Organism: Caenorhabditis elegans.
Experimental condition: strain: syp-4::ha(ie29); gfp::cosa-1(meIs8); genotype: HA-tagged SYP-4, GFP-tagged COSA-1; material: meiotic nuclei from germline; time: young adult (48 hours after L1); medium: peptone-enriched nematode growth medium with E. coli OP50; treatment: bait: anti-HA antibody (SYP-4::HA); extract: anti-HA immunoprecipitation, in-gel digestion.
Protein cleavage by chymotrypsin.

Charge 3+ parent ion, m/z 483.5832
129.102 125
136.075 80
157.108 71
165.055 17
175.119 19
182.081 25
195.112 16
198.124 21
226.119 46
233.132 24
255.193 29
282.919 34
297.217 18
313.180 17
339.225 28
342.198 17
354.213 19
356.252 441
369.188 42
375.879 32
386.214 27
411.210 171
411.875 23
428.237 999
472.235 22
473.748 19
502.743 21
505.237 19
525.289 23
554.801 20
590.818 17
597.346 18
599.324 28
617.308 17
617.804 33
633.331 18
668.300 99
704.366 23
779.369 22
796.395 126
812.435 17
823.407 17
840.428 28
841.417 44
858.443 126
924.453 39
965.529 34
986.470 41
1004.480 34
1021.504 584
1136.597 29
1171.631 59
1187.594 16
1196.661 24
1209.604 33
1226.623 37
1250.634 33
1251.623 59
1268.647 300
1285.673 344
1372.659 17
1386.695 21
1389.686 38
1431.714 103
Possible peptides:
1) RRDPQKSRENY (prob. 99%)
Modified residues: none
Chemical formula: C59H97N23O20
Precursor mass error: -0.2 ppm
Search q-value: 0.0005
From protein: 26S rRNA (cytosine-C(5))-methyltransferase nsun-1 (nsun-1, Q9TYV5)
Location: 176-186
Species: Caenorhabditis elegans
Annotated peaks: 428.237 (b3), 1021.504 (y8), 411.210 (b3-NH3), 796.395 (y6), 668.300 (y5), 136.075 (imm(Y)), 157.108 (b2^2), 226.119 (internal-PQ), 369.188 (internal-RDP), 924.453 (y7), 1004.480 (y8-NH3), 1250.634 (b10-NH3), 1136.597 (b9-NH3), 182.081 (y1), 525.289 (b4), 779.369 (y6-NH3), 502.743 (y8-NH3^2), 198.124 (internal-PQ-CO), 354.213 (internal-PQK), 597.346 (internal-PQKSR)